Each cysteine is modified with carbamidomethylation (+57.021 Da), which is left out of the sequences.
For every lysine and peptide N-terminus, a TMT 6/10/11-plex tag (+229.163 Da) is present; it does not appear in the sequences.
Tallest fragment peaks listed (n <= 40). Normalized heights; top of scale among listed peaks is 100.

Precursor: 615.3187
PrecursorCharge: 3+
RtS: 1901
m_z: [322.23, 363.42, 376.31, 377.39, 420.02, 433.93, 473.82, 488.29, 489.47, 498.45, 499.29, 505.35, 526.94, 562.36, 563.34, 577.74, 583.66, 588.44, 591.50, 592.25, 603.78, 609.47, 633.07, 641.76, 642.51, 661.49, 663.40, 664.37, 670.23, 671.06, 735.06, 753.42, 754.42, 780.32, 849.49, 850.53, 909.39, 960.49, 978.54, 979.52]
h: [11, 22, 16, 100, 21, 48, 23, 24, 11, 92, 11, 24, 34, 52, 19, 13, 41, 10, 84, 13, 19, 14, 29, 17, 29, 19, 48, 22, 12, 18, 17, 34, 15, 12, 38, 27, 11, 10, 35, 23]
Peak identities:
b(4)++ 377.39
b(6)++ 498.45
b(8)++ 591.50
y(3) 562.36
y(4) 663.40
b(5)++ 433.93
y(6) 849.49
y(7) 978.54
b(7)++ 526.94
b(4) 753.42
b(9)-H2O++ 633.07
y(2) 505.35
b(2) 488.29
y(7) isotope 979.52
y(4) isotope 664.37
b(10)-H2O++ 661.49
y(3) isotope 563.34
b(11)++ 735.06
b(9)++ 641.76
y(1) 376.31
b(4) isotope 754.42
parent-H2O+++ 609.47
b(2) isotope 489.47
a(3) 588.44
y(7)-H2O 960.49
First choice: EEQHIEGETGEK (0.99)
Modified residues: only the fixed ones; Calculated mass: 1842.9365 Da; Intensity explained: 75%; Backbone bonds with an ion: 9 of 11; Protein: Glutamate-rich protein 5 (Erich5, Q8K0S2); Measured neutral mass: 1842.934 Da

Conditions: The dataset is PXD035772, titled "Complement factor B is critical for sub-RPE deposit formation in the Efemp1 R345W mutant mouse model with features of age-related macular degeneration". Organism of origin: Mus musculus. Whole eyes minus lens; reduction, alkylation, ethanol-chloroform precipitation, trypsin digestion, TMT11 labelling, pooled, high-pH reversed-phase fractionation into 12 fractions, SPS-MS3 on Orbitrap Fusion Lumos. The sample was digested using trypsin. Fragment spectra were generated by CID and measured on Orbitrap Fusion Lumos. Low-resolution MS/MS; allow 0.5 m/z on fragment masses.